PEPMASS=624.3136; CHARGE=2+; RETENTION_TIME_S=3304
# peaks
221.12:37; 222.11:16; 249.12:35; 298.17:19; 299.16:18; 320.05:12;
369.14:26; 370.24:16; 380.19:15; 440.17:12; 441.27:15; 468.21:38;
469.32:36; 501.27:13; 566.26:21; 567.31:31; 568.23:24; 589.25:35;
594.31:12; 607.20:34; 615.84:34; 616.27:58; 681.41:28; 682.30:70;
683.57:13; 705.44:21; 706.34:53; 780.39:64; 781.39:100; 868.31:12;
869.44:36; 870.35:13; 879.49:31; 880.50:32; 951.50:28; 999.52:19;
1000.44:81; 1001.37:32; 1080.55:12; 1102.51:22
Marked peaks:
566.26: y5
681.41: y6 +D
780.39: y7 +V
879.49: y8 +V
589.25: y11^2 +PEA
298.17: b3 +APE
369.14: b4 +A
468.21: b5 +V
567.31: b6 +V
682.30: b7 +D
440.17: y8^2 or a5
616.27: parent-17^2
Top hit: APEAVVDSNFAK (very high, 99%)
Modifications: none | Theoretical neutral mass: 1246.6194 Da | Mass error: -5.4 ppm | Intensity explained: 35% | Bond coverage: 6 of 11 | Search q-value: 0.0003 | Species: Prymnesium parvum | Precursor neutral mass: 1246.613 Da

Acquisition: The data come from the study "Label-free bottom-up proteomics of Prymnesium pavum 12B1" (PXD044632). Taxonomy: Prymnesium parvum. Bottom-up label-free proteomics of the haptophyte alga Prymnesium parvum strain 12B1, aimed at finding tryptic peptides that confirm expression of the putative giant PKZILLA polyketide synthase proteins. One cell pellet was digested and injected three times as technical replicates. Sample conditions: strain: 12B1; material: lyophilized cell pellet; extract: tryptic peptides (urea/SDS lysate). Cleavage enzyme: trypsin. The measurements used Orbitrap Fusion as the mass spectrometer and CID for fragmentation. Low-resolution MS/MS; allow 0.5 m/z on fragment masses.